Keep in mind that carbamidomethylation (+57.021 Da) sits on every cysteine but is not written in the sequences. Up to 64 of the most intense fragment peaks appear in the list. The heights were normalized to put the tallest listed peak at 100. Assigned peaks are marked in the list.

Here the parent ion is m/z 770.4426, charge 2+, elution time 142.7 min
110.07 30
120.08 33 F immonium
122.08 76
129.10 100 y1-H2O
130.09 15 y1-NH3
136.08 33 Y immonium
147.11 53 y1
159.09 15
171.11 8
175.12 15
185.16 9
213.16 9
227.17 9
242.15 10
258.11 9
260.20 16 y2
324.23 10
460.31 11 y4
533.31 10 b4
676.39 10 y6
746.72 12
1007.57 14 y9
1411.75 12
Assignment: KYQIFLASESLIK
Reliability: high, 90%
Other possibilities: none in contention
Formula: C73H118N16O20
Monoisotopic mass: 1538.8708 Da
Precursor error: -0.1 ppm
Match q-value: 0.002
Order taken from the database: K1-I4, F5-A7, S8-E9, S10-L11

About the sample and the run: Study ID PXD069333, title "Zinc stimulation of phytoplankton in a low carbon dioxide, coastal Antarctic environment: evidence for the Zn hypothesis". Digestion was done with trypsin. Instrument used: Orbitrap Fusion.